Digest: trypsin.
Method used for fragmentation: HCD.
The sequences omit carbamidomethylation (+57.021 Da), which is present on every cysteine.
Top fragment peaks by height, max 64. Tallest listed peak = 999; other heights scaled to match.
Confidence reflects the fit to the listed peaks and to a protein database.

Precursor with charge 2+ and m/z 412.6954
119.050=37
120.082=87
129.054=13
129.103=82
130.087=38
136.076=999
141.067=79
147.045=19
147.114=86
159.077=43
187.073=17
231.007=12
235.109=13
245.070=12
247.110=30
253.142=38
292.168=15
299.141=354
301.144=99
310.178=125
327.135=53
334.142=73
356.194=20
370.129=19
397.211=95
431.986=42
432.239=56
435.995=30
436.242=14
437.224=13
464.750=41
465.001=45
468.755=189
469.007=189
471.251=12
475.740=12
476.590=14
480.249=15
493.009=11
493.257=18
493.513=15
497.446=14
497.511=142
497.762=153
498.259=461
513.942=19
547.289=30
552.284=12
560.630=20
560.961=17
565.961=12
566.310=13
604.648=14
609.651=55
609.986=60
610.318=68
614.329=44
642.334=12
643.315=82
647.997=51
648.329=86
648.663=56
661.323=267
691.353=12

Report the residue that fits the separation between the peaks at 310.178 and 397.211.
Observed 87.033, residue mass 87.032, matched to serine (S).

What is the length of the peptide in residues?
Residue count: 6.

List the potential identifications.
YYTSYK (confident, 99%)

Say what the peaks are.
ion	m/z
y1-H2O	129.10
y1-NH3	130.09
imm Y	136.08
y1	147.11
y2-H2O	292.17
a2	299.14
y2	310.18
b2	327.14
y3	397.21
y4-H2O	480.25
y4	498.26
y5-H2O	643.32
y5	661.32

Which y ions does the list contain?
y1, y2, y3, y4 and y5.

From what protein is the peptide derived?
PAX3- and PAX7-binding protein 1 (PAXBP1, Q9Y5B6), residues 609 to 614.

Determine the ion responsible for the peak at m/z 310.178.
The ion observed at m/z 310.178 is y2. It represents the last 2 residues (YK), charge 1+.

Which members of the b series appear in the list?
b2.